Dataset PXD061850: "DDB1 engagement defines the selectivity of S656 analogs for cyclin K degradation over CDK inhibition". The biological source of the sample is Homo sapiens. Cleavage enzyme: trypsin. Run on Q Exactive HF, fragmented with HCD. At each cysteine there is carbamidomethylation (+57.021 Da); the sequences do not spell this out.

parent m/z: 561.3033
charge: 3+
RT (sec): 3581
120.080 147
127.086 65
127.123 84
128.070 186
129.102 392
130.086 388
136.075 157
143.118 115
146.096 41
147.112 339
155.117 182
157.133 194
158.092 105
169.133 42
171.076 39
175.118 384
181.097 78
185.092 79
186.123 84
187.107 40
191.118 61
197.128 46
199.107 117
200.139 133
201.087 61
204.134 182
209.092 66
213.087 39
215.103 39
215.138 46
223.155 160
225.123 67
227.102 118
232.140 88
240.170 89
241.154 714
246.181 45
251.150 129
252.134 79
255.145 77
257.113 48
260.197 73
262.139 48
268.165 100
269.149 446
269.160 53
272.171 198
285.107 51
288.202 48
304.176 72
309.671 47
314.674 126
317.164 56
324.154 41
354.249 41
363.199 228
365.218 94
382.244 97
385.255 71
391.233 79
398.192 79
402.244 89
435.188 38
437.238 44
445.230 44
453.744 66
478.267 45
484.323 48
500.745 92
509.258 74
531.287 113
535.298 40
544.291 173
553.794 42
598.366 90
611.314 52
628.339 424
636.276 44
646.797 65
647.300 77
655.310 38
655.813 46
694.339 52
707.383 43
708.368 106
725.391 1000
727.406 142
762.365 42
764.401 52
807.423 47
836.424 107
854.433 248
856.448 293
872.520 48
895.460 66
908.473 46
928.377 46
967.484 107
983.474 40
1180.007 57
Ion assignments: y1 = 147.11, y2 = 260.20, b1 = 155.12, b2 = 269.16, b3 = 382.24, b8++ = 445.23, b9++ = 509.26, b11++ = 655.31, y1-H2O = 129.10, y1-NH3 = 130.09, b2-H2O = 251.15, b2-NH3 = 252.13, b3-NH3 = 365.22, b9-NH3++ = 500.75, b11-NH3++ = 646.80, a1 = 127.12, a3 = 354.25, Imm-Y = 136.08, b11-NH3++ M+1 = 647.30, b11++ M+1 = 655.81
First choice: (+26)-KNIPEGSHQYELLK (prob. 0.85)
Modified residues: an acetaldehyde adduct on the N-terminus
Calculated monoisotopic mass: 1680.8835 Da
Precursor mass error: +2.7 ppm
Share of listed intensity explained: 21%
Backbone bonds with an ion: 8 of 13
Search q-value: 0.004
Measured neutral mass: 1680.888 Da